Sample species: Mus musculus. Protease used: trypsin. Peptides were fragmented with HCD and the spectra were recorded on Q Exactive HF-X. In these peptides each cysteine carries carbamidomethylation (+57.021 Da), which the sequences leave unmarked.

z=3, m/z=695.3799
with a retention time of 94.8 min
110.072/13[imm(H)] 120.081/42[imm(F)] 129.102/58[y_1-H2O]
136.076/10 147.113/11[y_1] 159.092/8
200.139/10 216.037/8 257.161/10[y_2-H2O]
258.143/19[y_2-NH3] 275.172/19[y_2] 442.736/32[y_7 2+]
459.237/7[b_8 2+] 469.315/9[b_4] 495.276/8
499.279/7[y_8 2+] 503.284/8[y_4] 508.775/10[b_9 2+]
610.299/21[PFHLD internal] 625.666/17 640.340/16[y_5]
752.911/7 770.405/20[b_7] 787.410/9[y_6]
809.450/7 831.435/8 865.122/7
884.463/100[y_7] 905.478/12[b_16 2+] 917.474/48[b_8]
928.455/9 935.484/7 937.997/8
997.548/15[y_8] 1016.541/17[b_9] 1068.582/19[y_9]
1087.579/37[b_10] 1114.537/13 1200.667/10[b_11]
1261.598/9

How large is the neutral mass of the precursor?
M = (m/z − 1.00728) × 3 = 2083.118 Da.

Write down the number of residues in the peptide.
Residue count: 18.

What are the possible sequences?
1. KLQVN[Deamidated]GEFVALPFHLDQK | 0.95

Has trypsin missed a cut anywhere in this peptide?
Yes: after K1 (1 in all).